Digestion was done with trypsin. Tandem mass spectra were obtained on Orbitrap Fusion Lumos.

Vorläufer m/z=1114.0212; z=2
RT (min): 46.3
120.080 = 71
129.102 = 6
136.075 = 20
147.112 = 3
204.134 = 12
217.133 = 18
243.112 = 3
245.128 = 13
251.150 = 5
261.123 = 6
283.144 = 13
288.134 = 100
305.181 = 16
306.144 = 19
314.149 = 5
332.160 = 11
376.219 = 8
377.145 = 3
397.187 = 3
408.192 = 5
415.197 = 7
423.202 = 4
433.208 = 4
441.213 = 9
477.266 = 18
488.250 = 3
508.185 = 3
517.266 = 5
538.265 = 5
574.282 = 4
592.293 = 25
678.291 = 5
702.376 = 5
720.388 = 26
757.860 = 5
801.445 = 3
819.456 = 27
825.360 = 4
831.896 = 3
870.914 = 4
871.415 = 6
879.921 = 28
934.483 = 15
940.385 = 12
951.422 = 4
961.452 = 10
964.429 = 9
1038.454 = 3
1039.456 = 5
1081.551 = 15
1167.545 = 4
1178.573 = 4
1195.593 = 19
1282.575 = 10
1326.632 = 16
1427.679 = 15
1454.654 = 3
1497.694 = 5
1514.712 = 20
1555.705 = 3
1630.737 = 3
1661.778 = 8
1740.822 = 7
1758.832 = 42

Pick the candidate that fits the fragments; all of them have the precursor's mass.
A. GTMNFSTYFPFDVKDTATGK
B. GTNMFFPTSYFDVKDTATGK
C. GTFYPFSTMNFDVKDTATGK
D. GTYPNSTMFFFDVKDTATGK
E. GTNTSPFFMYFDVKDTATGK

Pick C, GTFYPFSTMNFDVKDTATGK.

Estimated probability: 99%
Peak labels:
imm. F	120.080
y1-H2O	129.102
imm. Y	136.075
y1	147.112
y2	204.134
internal PF-CO	217.133
internal PF	245.128
internal YP	261.123
b3-H2O	288.134
y3	305.181
b3	306.144
internal PFS-H2O	314.149
internal PFS	332.160
y4	376.219
internal NFD	377.145
internal FYP	408.192
internal PFST	433.208
y5	477.266
internal MNFD	508.185
y6-H2O	574.282
y6	592.293
internal PFSTMN	678.291
y7-H2O	702.376
y7	720.388
y14++	757.860
y8-H2O	801.445
y8	819.456
y16-H2O++	870.914
y16-NH3++	871.415
y16++	879.921
y9	934.483
y17++	961.452
y10	1081.551
y11-NH3	1178.573
y11	1195.593
y12	1326.632
y13	1427.679
y14-NH3	1497.694
y14	1514.712
y15	1661.778
y16-H2O	1740.822
y16	1758.832